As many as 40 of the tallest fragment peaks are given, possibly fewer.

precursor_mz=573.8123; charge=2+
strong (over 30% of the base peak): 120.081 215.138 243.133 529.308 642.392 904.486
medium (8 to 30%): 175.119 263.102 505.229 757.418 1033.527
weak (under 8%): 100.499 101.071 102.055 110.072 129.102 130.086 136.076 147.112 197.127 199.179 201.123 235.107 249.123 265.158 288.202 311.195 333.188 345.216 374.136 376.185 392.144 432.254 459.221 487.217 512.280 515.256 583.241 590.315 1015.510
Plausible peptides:
1) LEFDIPVGTR [confident]
Mods: none | Monoisotopic mass: 1145.6081 Da | Mass error: +1.7 ppm | Intensity explained: 88% | Bond coverage: 8 of 9 | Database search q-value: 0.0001 | Organism: Marchantia polymorpha | Precursor neutral mass: 1145.610 Da | Residues whose order the peaks leave open: G8-T9
Explained peaks: imm E = 102.055; imm F = 120.081; y1 = 175.119; int(PV) = 197.127; a2 = 215.138; int(FD-CO) = 235.107; b2 = 243.133; int(FD) = 263.102; y5^2+ = 265.158; y3 = 333.188; int(EFD-H2O) = 374.136; int(FDI) = 376.185; int(EFD) = 392.144; y4 = 432.254; b4-H2O = 487.217; b4 = 505.229; y5-NH3 = 512.280; y5 = 529.308; y6 = 642.392; y7 = 757.418; y8 = 904.486; y9-H2O = 1015.510; y9 = 1033.527

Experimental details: Species: Marchantia polymorpha. The sample: run type: fraction series; material: thallus with rhizoids; pooled conditions: Tak-1, Tak-2, Mpfer-1, Mpmri-1; extract: strong cation exchange fractionation; fraction: SCX fraction 7. Proteolysis was carried out with trypsin. MS2 spectra: HCD, acquired on Q Exactive Plus.